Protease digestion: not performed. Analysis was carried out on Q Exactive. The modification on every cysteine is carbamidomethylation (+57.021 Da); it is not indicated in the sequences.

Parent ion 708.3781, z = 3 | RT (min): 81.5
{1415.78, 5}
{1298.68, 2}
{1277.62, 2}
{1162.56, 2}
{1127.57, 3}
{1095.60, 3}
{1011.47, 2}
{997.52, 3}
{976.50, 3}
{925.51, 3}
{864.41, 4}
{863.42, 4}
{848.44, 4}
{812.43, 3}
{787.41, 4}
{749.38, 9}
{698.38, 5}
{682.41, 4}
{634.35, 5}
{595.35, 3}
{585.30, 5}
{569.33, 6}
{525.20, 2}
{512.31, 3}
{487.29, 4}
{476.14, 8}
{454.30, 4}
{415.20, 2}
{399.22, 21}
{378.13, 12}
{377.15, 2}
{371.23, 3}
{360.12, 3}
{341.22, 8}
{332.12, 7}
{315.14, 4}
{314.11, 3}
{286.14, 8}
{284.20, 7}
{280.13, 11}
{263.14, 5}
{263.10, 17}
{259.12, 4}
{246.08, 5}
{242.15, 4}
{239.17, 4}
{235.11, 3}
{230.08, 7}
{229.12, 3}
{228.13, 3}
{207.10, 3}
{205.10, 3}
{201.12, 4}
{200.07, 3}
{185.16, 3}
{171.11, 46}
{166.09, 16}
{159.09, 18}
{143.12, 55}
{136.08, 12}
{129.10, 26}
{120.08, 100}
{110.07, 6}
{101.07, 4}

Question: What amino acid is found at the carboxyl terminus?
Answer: F (phenylalanine).

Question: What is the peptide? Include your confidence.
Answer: AVLGLDLWQVKSGTIFDNF
Certainty: 99%
Runners-up: none

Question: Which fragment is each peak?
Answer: [(101.07, "immonium Q"), (120.08, "immonium F"), (143.12, "a2+"), (159.09, "immonium W"), (166.09, "y1+"), (171.11, "b2+"), (201.12, "int LD-CO"), (228.13, "int QV"), (229.12, "int LD"), (230.08, "int DN"), (263.10, "y2-NH3+"), (280.13, "y2+"), (284.20, "b3+"), (286.14, "int GLD"), (315.14, "int WQ"), (341.22, "b4+"), (377.15, "y3-H2O+"), (378.13, "y3-NH3+"), (399.22, "int LGLD"), (415.20, "int DLW"), (454.30, "b5+"), (525.20, "y4-NH3+"), (569.33, "b6+"), (682.41, "b7+"), (1011.47, "y9-NH3+"), (1095.60, "b10+"), (1127.57, "y10+")]